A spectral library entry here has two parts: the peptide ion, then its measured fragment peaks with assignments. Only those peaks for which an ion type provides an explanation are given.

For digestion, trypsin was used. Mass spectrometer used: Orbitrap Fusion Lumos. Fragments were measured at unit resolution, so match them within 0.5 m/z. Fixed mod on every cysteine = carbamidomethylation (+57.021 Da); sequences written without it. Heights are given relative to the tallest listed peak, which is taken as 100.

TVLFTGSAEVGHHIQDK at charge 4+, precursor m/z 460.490
173.2 66 a2
201.2 30 b2
262.2 18 y2
314.3 17 b3
372.3 7 y3-H2O
373.2 10 y3-NH3
389.3 16 b8^2 or y6^2
418.0 27 y7^2
443.3 20 b4-H2O
467.5 47 y8^2
494.3 7 b10-H2O^2
503.4 28 y4 or b10^2
522.9 43 b11-H2O^2 or y9-H2O^2
532.0 46 y9^2 or b11^2
544.4 28 b5-H2O
567.5 49 y10^2
619.4 7 b6
630.5 24 y12-H2O^2
639.5 82 y12^2
640.4 33 y5
688.4 12 b7-H2O
690.0 100 y13^2
763.6 26 y14^2
777.5 14 y6 or b8
816.4 7 y7-H2O
834.4 55 y7
916.5 5 y8-NH3
933.5 26 y8
1062.6 14 b11 or y9
1133.7 8 y10
Assignment confidence: very strong

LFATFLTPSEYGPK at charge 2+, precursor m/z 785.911
233.2 18 a2
261.2 20 b2
301.2 9 y3
332.2 13 b3
433.4 10 b4
464.2 12 y4
562.4 16 b5-H2O
611.3 7 y11-H2O^2
663.3 11 y6-NH3
675.4 18 b6-H2O
680.2 11 y6
777.4 100 y7
878.5 78 y8
991.6 55 y9
1138.7 54 y10
1239.7 38 y11
1292.7 15 y12-H2O
1310.8 50 y12
Assignment confidence: very strong

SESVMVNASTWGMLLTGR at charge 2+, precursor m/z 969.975
703.4 39 y13^2
747.3 49 b7
933.5 59 y8
1034.5 34 y9
1121.7 31 y10
1192.7 24 y11
1306.7 100 y12
1405.9 38 y13
1536.7 46 y14
Assignment confidence: very strong

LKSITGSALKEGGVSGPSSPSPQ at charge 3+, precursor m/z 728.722
227.2 5 y2-NH3
242.3 7 b2
244.1 100 y2
329.3 6 b3
410.3 4 y4-H2O
428.3 11 y4
600.5 6 b6
659.5 4 a7
671.5 9 b14^2
749.6 5 y16^2
756.4 5 y8
758.5 12 b8
792.1 8 b17^2
835.4 10 b18^2
870.2 19 b19-H2O^2
871.6 10 b9
879.2 25 b19^2
962.2 38 b21-H2O^2
971.3 44 b21^2
1341.9 16 b14
1410.9 7 b15-H2O
1429.0 11 b15
1485.9 12 b16
Assignment confidence: very strong